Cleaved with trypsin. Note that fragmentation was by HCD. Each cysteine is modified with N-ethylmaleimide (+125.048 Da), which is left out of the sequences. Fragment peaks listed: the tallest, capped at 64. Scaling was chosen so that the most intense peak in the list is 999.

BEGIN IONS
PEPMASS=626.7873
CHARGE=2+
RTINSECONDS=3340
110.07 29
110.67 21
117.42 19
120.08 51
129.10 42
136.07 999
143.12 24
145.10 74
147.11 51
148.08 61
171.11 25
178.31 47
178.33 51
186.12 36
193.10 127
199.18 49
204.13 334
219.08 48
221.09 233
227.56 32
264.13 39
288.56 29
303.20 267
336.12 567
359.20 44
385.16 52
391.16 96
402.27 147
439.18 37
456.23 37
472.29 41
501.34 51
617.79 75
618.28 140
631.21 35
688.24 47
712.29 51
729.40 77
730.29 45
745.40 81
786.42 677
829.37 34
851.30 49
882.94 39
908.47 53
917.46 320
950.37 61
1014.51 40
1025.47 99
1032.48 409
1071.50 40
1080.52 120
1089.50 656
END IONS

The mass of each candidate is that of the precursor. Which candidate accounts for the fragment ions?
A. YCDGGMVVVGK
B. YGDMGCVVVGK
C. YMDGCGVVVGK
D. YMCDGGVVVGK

Best fit: B

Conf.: firm, 99%
Peak annotations: 129.10 y1-H2O | 136.07 immonium Y | 147.11 y1 | 186.12 y2-H2O | 193.10 a2 | 204.13 y2 | 221.09 b2 | 303.20 y3 | 336.12 b3 | 402.27 y4 | 501.34 y5 | 617.79 parent-H2O^2 | 618.28 parent-NH3^2 | 729.40 y6 | 786.42 y7 | 851.30 b7 | 917.46 y8 | 950.37 b8 | 1032.48 y9 | 1071.50 y10-H2O | 1089.50 y10